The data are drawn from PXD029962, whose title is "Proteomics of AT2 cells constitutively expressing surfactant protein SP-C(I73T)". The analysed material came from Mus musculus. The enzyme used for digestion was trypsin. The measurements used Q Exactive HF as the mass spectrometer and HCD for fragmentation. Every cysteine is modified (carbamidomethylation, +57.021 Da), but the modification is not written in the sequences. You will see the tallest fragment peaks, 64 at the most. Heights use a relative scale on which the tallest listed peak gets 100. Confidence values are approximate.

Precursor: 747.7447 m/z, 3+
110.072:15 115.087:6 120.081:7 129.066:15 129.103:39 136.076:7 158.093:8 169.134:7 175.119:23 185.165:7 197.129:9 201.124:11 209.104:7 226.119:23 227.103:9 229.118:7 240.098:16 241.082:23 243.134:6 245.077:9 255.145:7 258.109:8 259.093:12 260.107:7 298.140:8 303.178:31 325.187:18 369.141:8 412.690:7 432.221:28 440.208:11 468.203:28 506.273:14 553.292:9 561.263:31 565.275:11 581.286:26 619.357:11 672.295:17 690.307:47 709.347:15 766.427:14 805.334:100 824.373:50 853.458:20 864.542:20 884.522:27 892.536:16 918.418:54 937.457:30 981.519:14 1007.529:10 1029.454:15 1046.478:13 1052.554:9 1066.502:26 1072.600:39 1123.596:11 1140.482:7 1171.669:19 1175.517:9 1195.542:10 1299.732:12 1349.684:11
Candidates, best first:
1) KVASRPGPVPEAAQSFLYAPR (0.99)
Elemental formula: C102H161N29O28
Monoisotopic mass: 2240.2066 Da
Error: +2.5 ppm
Neutral mass: 2240.212 Da
Stretches of unproven order: K1-V2, A3-V9, P10-E11, Y18-P20
Interpreted peaks:
imm F: 120.081
imm Y: 136.076
y1-NH3: 158.093
y1: 175.119
y2-NH3: 255.145
y4: 506.273
y10-H2O++: 553.292
y5: 619.357
y6: 766.427
y7: 853.458
a9: 864.542
b9: 892.536
y8: 981.519
y19++: 1007.529
y9: 1052.554
y10: 1123.596
b12-H2O: 1171.669
y12: 1349.684